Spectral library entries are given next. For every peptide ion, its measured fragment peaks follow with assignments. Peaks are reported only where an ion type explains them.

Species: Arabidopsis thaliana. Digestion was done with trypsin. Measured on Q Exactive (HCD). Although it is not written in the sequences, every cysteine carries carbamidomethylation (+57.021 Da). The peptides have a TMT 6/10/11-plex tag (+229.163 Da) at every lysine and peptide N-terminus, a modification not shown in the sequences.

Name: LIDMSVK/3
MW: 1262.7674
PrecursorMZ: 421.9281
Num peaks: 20
159.112 14 internal SV-CO
187.105 1 internal SV
201.068 2 internal MS-H2O
219.078 2 internal MS
230.169 25 cleaved tag
315.258 8 a1
343.252 22 b1
359.246 2 y1-NH3
376.274 89 y1
428.340 3 a2
456.336 15 b2
475.342 30 y2
544.361 2 y3-H2O
562.373 23 y3
571.362 100 b3
674.408 4 a4
702.402 16 b4
761.438 3 a5
771.422 13 b5-H2O
789.433 7 b5
Confidence in the match: 99%